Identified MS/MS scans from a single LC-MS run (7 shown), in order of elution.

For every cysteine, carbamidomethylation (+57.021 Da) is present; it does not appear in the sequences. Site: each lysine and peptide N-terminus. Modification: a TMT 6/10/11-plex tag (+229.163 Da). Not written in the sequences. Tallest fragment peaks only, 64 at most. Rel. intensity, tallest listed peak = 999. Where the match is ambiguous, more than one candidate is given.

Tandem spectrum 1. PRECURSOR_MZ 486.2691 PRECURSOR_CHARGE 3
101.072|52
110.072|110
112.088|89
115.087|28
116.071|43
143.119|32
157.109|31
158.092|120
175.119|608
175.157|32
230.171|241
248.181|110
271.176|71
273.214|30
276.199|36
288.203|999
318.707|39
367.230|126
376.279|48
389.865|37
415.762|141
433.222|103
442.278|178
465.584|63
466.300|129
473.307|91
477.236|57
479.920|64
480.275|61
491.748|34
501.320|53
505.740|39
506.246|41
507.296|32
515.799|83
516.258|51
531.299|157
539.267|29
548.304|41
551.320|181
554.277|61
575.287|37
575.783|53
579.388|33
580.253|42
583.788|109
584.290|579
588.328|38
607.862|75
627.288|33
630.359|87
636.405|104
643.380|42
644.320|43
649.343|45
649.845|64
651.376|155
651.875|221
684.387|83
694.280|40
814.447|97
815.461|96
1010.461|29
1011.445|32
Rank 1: HVIGLQM[+15.9949]GSNR
Chance of being right: 0.99
PTMs: oxidation on M7 | Intensity explained: 28%
Peaks accounted for:
  175.119 y1
  433.222 y4
  580.253 y5
  367.230 b1
  466.300 b2
  579.388 b3
  636.405 b4
  318.707 b4++
  157.109 y1-H2O
  158.092 y1-NH3
  516.258 y5-CH4SO
  101.072 imm(Q)
  110.072 imm(H)
  112.088 imm(R-NH3)
  230.171 intact tag

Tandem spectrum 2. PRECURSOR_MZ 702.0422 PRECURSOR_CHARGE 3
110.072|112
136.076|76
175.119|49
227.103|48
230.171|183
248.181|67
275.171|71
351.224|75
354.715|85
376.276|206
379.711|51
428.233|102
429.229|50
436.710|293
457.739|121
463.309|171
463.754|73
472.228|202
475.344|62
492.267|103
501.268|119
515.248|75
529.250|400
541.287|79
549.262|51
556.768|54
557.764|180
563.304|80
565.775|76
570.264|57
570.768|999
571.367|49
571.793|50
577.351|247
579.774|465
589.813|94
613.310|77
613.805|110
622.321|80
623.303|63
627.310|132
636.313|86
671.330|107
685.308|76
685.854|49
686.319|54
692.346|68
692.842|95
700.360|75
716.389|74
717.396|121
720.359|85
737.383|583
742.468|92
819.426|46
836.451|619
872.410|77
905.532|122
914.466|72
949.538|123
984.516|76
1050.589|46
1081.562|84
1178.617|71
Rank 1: LLDHM[+15.9949]APPPVTEQASPR
Chance of being right: 0.90
PTMs: oxidation on M5 | Intensity explained: 12%
Peaks accounted for:
  175.119 y1
  984.516 y9
  1081.562 y10
  541.287 y10++
  1178.617 y11
  589.813 y11++
  571.367 b3
  354.715 b4++
  428.233 b5++
  463.754 b6++
  110.072 imm(H)
  230.171 intact tag

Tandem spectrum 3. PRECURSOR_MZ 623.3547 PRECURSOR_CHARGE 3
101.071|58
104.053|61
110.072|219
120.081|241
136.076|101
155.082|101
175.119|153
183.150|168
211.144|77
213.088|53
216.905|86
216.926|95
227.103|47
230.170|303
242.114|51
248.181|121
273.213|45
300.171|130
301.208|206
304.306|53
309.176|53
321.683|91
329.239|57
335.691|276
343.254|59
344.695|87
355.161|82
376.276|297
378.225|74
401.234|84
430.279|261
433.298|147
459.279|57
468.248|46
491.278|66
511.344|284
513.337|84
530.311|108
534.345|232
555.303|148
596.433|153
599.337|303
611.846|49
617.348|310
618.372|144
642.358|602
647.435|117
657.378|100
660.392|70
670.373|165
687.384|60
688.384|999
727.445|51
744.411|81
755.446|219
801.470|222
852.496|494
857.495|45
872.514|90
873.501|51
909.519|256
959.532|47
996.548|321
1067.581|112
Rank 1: ASAASALASGPLPDLAAR
Chance of being right: 0.99
PTMs: only the fixed ones | Intensity explained: 61%
Peaks accounted for:
  175.119 y1
  430.279 y4
  642.358 y6
  321.683 y6++
  755.446 y7
  378.225 y7++
  852.496 y8
  909.519 y9
  996.548 y10
  1067.581 y11
  301.208 b1
  459.279 b3
  530.311 b4
  617.348 b5
  688.384 b6
  801.470 b7
  872.514 b8
  959.532 b9
  300.171 y3-NH3
  599.337 b5-H2O
  670.373 b6-H2O
  273.213 a1
  660.392 a6
  155.082 internal-GP
  183.150 internal-PL-CO
  211.144 internal-PL
  213.088 internal-PD
  242.114 internal-SGP
  468.248 internal-PDLAA
  230.170 intact tag

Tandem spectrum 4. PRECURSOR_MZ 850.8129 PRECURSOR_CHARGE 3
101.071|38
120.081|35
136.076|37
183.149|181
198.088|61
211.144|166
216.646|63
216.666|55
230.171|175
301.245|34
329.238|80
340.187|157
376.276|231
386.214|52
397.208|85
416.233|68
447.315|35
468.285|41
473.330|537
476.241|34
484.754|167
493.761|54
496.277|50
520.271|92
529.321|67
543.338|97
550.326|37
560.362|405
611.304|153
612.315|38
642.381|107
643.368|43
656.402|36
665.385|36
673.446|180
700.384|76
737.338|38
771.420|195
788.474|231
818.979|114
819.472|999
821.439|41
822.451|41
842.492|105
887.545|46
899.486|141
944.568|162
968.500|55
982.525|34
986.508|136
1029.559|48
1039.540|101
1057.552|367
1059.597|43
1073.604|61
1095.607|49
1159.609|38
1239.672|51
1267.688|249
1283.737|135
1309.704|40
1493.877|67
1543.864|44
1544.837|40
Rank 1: VAENGAQSAPLPLEGVDISPK
Chance of being right: 0.99
PTMs: only the fixed ones | Intensity explained: 65%
Peaks accounted for:
  376.276 y1
  473.330 y2
  560.362 y3
  673.446 y4
  788.474 y5
  887.545 y6
  944.568 y7
  1073.604 y8
  1283.737 y10
  642.381 y10++
  1493.877 y12
  329.238 b1
  529.321 b3
  643.368 b4
  700.384 b5
  771.420 b6
  899.486 b7
  986.508 b8
  1057.552 b9
  1267.688 b11
  543.338 y3-NH3
  968.500 b8-H2O
  1039.540 b9-H2O
  301.245 a1
  1029.559 a9
  183.149 internal-PL-CO
  211.144 internal-PL
  340.187 internal-PLE
  397.208 internal-PLEG
  496.277 internal-PLEGV
  550.326 internal-PLPLE
  611.304 internal-PLEGVD
  101.071 imm(Q)
  230.171 intact tag

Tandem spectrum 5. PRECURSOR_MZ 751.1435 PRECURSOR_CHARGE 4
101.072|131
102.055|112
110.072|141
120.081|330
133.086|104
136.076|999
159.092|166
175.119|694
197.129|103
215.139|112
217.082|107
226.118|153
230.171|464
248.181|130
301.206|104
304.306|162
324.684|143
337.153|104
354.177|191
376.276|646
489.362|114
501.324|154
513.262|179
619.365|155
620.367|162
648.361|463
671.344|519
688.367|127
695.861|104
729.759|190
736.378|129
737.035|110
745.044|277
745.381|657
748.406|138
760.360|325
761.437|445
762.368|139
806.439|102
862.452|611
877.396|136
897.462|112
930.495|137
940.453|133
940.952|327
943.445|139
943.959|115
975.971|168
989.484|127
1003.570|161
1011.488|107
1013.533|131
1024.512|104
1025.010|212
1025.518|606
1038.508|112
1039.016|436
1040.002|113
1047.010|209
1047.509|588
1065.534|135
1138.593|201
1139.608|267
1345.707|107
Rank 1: ITGM[+15.9949]LLEIDNSELLHM[+15.9949]LESPESLR
Chance of being right: 0.90
PTMs: oxidation on M4 and oxidation on M16 | Intensity explained: 26%
Peaks accounted for:
  175.119 y1
  688.367 y6
  930.495 y8
  943.445 y16++
  501.324 b3
  648.361 b4
  761.437 b5
  1003.570 b7
  1345.707 b10
  671.344 y6-NH3
  1013.533 y9-CH4SO
  620.367 a4
  102.055 imm(E)
  110.072 imm(H)
  230.171 intact tag

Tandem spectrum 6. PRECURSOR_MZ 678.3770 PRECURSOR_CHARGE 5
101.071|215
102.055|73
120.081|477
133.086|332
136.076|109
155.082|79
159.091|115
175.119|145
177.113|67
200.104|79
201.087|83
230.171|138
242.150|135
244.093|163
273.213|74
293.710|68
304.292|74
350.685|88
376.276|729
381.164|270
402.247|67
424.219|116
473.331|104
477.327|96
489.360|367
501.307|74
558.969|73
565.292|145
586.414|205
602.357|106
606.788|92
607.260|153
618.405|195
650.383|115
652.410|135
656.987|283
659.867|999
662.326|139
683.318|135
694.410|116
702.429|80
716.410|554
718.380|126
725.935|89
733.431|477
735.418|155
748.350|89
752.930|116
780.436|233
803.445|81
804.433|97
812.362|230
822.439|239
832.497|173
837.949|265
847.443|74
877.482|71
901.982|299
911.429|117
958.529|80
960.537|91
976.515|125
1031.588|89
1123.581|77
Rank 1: KLDGETTDLQDQIAELQAQVDELK
Chance of being right: 0.99
PTMs: only the fixed ones | Intensity explained: 49%
Peaks accounted for:
  376.276 y1
  489.360 y2
  618.405 y3
  733.431 y4
  832.497 y5
  1031.588 y7
  501.307 b5++
  602.357 b7++
  659.867 b8++
  716.410 b9++
  780.436 b10++
  837.949 b11++
  901.982 b12++
  958.529 b13++
  200.104 internal-QA
  201.087 internal-AE
  242.150 internal-LQ
  244.093 internal-QD
  101.071 imm(Q)
  102.055 imm(E)
  230.171 intact tag

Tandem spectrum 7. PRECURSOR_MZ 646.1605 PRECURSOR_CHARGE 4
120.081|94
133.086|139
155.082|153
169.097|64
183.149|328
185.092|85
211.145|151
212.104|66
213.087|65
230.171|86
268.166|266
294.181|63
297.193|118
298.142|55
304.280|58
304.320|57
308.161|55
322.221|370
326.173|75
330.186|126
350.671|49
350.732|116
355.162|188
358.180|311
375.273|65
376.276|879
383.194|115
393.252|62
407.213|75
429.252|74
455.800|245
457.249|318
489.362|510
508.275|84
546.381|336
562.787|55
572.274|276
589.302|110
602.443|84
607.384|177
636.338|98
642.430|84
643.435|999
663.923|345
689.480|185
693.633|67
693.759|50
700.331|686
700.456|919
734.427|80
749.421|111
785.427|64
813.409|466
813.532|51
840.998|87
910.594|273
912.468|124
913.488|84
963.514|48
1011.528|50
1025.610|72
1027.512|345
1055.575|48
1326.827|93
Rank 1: KIEIAEAIPAEGLVSILK
Chance of being right: 0.90
PTMs: only the fixed ones | Intensity explained: 20%
Peaks accounted for:
  376.276 y1
  489.362 y2
  602.443 y3
  689.480 y4
  607.384 b7++
  1326.827 b8
  663.923 b8++
  840.998 b12++
  230.171 intact tag

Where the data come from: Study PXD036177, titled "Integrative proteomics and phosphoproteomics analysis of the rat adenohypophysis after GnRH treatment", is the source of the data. Biological source: Rattus norvegicus. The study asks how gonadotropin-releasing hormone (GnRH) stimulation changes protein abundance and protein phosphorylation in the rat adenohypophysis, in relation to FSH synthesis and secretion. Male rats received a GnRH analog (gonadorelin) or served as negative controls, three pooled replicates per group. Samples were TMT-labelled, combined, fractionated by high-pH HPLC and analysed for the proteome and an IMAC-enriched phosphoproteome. Sample details: material: adenohypophysis; multiplexed conditions: negative control and GnRH (gonadorelin) treated. Peptides were produced with trypsin as the protease. Instrument used: Q Exactive HF. Fragmentation used: HCD.